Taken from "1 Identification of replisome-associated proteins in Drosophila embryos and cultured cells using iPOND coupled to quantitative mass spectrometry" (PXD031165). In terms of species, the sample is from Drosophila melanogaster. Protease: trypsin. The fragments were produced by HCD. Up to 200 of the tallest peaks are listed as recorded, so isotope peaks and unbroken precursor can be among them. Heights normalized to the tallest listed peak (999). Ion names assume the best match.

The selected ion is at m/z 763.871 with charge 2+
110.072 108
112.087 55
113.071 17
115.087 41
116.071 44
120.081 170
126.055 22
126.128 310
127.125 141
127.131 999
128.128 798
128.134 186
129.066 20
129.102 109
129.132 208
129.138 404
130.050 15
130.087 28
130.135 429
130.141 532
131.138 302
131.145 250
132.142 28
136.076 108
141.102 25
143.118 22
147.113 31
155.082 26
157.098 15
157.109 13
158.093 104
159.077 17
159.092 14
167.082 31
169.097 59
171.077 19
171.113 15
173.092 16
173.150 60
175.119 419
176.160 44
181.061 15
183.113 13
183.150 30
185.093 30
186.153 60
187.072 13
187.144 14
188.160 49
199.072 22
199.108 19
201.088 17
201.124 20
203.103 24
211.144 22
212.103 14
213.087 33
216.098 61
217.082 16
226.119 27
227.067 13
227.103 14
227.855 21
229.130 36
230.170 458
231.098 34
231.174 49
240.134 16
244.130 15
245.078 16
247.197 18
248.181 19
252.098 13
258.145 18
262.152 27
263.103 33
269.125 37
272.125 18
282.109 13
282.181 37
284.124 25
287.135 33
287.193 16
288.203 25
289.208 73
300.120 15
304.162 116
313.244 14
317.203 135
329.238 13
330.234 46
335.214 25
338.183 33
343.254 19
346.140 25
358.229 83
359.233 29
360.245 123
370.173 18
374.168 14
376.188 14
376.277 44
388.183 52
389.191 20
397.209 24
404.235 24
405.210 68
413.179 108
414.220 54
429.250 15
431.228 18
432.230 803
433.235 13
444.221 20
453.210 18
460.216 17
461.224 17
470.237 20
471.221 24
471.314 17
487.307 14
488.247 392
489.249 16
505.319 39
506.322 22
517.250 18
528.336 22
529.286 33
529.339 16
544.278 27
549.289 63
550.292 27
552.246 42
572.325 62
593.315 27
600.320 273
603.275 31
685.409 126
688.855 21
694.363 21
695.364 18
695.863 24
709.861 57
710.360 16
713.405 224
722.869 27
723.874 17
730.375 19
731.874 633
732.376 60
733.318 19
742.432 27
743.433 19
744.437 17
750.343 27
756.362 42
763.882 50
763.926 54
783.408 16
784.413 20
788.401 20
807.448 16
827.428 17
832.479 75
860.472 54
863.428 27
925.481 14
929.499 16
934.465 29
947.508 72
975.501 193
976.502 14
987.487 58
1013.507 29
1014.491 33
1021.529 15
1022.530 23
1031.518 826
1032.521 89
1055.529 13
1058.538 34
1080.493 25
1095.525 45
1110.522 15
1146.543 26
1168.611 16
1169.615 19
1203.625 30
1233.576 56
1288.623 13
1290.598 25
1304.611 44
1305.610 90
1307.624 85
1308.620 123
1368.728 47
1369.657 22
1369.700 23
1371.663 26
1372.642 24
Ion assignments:
112.09: R-NH3 immonium
120.08: F immonium
126.13: reporter ion
127.13: reporter ion
127.13: reporter ion
128.13: reporter ion
128.13: reporter ion
129.13: reporter ion
129.14: reporter ion
130.14: reporter ion
130.14: reporter ion
131.14: reporter ion
131.15: reporter ion
132.14: reporter ion M+1
157.11: y1-H2O
158.09: y1-NH3
175.12: y1
230.17: tag ion
231.17: tag ion M+1
282.18: int(PAI)
284.12: int(DPA)
287.14: y2-NH3
289.21: a1
304.16: y2
317.20: b1
376.19: int(IFD)
388.18: y3-NH3
389.19: y3-NH3 M+1
397.21: int(DPAI)
404.24: a2
405.21: y3
414.22: b2-H2O
429.25: int(PAIF)
432.23: b2
433.24: b2 M+1
488.25: y4-CH4SO
489.25: y4-CH4SO M+1
529.29: b3
544.28: int(PAIFD)
552.25: y4
572.33: a4
600.32: b4
603.28: y5-CH4SO
685.41: a5
713.41: b5
731.87: precursor-CH4SO 2+
732.38: precursor-CH4SO 2+ M+1
750.34: y6-CH4SO
832.48: a6
860.47: b6
863.43: y7-CH4SO
934.47: y8-CH4SO
947.51: a7
975.50: b7
976.50: b7 M+1
1031.52: y9-CH4SO
1032.52: y9-CH4SO M+1
1058.54: b8-CH4SO
1095.53: y9
1146.54: y10-CH4SO
1288.62: b10-CH4SO
Putative IDs:
1) (tmt)-SDPAIFDM(ox)TER (0.99)
Mods: a TMT 6/10/11-plex tag on the N-terminus and oxidation on M8; Formula: C62[13C]4H104N15[15N]O23S; Monoisotopic mass: 1525.7285 Da; Matched intensity: 72%; Cleavages seen: 10 of 10; Protein: procollagen-proline 4-dioxygenase (PH4alphaEFB, Q9VA69); Species: Drosophila melanogaster